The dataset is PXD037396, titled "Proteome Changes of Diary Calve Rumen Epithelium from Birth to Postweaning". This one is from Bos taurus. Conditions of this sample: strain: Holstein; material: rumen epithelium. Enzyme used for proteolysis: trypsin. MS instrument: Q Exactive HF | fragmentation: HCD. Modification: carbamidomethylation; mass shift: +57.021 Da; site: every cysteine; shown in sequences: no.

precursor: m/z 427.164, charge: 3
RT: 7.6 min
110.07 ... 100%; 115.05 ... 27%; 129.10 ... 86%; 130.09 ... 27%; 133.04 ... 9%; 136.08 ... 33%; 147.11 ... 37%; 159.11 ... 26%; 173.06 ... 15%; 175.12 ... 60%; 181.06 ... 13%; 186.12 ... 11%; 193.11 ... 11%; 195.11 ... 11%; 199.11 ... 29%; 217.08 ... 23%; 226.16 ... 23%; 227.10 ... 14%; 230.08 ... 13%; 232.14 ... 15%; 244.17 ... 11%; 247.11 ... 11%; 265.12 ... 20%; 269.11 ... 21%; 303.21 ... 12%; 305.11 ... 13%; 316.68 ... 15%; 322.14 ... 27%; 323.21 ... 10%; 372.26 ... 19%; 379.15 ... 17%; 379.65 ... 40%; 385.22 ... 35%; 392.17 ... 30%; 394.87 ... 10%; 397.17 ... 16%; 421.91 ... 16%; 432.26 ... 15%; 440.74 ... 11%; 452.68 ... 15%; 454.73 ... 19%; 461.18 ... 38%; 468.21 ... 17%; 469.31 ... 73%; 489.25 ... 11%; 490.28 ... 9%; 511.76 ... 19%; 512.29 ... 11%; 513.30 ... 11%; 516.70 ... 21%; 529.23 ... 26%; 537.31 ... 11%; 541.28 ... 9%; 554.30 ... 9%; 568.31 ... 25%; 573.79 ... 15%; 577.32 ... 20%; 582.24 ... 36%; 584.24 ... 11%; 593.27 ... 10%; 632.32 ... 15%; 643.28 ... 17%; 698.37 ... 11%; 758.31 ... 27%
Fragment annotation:
110.07  H immonium
175.12  y(1)
379.65  y(6)^2
461.18  y(7)^2
136.08  Y immonium
392.17  y(3)
115.05  b(2)
322.14  y(5)^2
758.31  y(6)
529.23  y(4)
516.70  y(8)-H2O^2
265.12  y(4)^2
643.28  y(5)
452.68  y(7)-NH3^2
232.14  y(2)
230.08  b(3)
133.04  C(cam) immonium
Potential peptides:
1. GGDEYDNHCGR - 99%
Mods: only the fixed ones; Molecular formula: C49H70N18O21S; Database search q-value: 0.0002; From protein: Cation-dependent mannose-6-phosphate receptor (M6PR, P11456); Species: Bos taurus; Precursor neutral mass: 1278.470 Da